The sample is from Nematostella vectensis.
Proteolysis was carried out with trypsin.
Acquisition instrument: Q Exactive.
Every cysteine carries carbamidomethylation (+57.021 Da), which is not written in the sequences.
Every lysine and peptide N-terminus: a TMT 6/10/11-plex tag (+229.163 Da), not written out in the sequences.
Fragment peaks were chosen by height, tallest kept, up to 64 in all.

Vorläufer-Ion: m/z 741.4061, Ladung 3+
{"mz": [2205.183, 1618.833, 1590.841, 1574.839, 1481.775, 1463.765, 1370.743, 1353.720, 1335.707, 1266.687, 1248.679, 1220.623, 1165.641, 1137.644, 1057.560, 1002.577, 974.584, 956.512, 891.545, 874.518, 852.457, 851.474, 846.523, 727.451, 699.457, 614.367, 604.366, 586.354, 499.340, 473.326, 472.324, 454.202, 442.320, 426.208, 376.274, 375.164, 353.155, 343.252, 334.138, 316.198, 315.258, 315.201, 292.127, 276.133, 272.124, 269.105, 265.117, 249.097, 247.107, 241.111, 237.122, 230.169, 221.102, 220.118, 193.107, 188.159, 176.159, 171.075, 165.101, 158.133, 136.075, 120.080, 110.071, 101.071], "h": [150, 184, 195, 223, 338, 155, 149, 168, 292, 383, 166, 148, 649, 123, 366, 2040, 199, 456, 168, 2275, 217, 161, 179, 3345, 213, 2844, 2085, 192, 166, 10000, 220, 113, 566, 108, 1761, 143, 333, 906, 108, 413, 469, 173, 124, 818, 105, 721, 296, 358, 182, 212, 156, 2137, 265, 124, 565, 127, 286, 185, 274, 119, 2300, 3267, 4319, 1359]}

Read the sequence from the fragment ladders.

A precursor at m/z 741.4061 with charge 3+ means a neutral mass of 2221.196 Da.

From a start of water plus a proton (19.018), the y ions read from the C-terminal end:
y1 376.274: +357.256 = K(+229.16)
y2 473.326: +97.052 = P
y3 604.366: +131.040 = M
y 956.512: +352.146 = an unread stretch
y 1057.560: +101.048 = T
y 1220.623: +163.063 = Y
Spacing between the final y ion and MH+: 1001.58 = an unread stretch

Series: b; read from: N-terminus; start: a proton (1.007):
b1 343.252: +342.245 = L/I with the terminal +229.16
b2 442.320: +99.068 = V
b3 499.340: +57.020 = G
b4 614.367: +115.027 = D
b5 727.451: +113.084 = L/I
b6 874.518: +147.067 = F
b7 1002.577: +128.059 = Q
b8 1165.641: +163.064 = Y
b9 1266.687: +101.046 = T
b10 1353.720: +87.033 = S
b11 1481.775: +128.055 = Q
b12 1618.833: +137.058 = H
Between the last b ion and the whole peptide (MH+ - H2O): 585.36 = an unread stretch

The peptide matched here is IVGDIFQYTSQHMPK; its mass is calculated as 2221.197 Da. The mass differences alone cannot distinguish L from I.

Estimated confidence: almost certain, 99%
Matched peaks: {"imm(Q)": 101.071, "imm(H)": 110.071, "imm(F)": 120.080, "imm(Y)": 136.075, "cleaved tag": 230.169, "YT-28 internal": 237.122, "HM-28 internal": 241.111, "YT-18 internal": 247.107, "YT internal": 265.117, "HM internal": 269.105, "VGD internal": 272.124, "FQ internal": 276.133, "QY internal": 292.127, "a1": 315.258, "b1": 343.252, "SQH internal": 353.155, "y1": 376.274, "b2": 442.320, "TSQH internal": 454.202, "y2": 473.326, "b3": 499.340, "y3-18": 586.354, "y3": 604.366, "b4": 614.367, "a5": 699.457, "b5": 727.451, "a6": 846.523, "y5-17": 852.457, "b6": 874.518, "y6": 956.512, "a7": 974.584, "b7": 1002.577, "y7": 1057.560, "a8": 1137.644, "b8": 1165.641, "y8": 1220.623, "b9-18": 1248.679, "b9": 1266.687, "b10-18": 1335.707, "b10": 1353.720, "b11-18": 1463.765, "b11": 1481.775, "a12": 1590.841, "b12": 1618.833}